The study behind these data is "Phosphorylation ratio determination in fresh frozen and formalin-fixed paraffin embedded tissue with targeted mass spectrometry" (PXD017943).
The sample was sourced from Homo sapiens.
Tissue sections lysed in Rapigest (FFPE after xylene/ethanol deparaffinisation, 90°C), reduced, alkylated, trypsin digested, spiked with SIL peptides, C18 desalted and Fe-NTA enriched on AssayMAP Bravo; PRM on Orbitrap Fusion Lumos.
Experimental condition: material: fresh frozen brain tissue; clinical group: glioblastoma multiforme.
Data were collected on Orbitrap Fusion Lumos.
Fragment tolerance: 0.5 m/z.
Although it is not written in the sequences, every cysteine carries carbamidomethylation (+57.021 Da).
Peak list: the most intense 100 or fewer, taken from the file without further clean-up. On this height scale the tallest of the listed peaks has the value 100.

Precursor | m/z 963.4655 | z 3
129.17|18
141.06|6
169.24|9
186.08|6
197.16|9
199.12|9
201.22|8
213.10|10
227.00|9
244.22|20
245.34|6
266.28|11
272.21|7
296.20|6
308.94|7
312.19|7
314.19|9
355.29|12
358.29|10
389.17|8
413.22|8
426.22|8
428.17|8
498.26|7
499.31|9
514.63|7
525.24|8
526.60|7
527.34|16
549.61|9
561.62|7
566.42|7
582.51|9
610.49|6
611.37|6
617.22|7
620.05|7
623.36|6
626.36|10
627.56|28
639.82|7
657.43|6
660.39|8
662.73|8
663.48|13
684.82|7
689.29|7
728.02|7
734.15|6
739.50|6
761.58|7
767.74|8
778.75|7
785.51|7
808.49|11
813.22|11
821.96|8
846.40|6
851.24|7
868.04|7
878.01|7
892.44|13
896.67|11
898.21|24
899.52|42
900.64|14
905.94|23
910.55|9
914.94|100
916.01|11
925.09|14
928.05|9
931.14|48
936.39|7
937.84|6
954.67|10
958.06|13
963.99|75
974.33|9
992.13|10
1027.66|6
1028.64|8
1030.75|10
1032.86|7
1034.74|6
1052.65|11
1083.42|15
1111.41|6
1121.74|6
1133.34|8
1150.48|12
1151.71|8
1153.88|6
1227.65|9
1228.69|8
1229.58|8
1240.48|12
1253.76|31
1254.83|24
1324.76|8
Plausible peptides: {"VPDTNVS[+79.9663]LEDVSEVAPEKPITTENPK": "strong", "VPDTNVSLEDVS[+79.9663]EVAPEKPITTENPK": "very weak"}
Molecular formula: C121H199N30O49P; Calculated monoisotopic mass: 2887.3740 Da; Mass error: +0.2 ppm; Species: Homo sapiens; Neutral mass: 2887.375 Da; Residues the ladder does not order: V1-P2, S7-L8, E9-D10, V11-V14, P16-E17, P19-I20, T21-E23, P25-K26
Labelled peaks for the leading candidate: 244.22: y2, 358.29: y3, 689.29: y6, 899.52: y8, 1027.66: y9, 1253.76: y11, 627.56: y11(2+), 1324.76: y12, 992.13: y18(2+), 197.16: b2, 312.19: b3, 413.22: b4, 527.34: b5, 626.36: b6, 1150.48: b10, 129.17: y1-H2O, 785.51: y7-NH3, 808.49: b8-H3PO4, 169.24: a2, 499.31: a5, 898.21: y24(3+) or y25-H3PO4(3+), 931.14: prec-H3PO4(3+), 900.64: y8 iso1, 1254.83: y11 iso1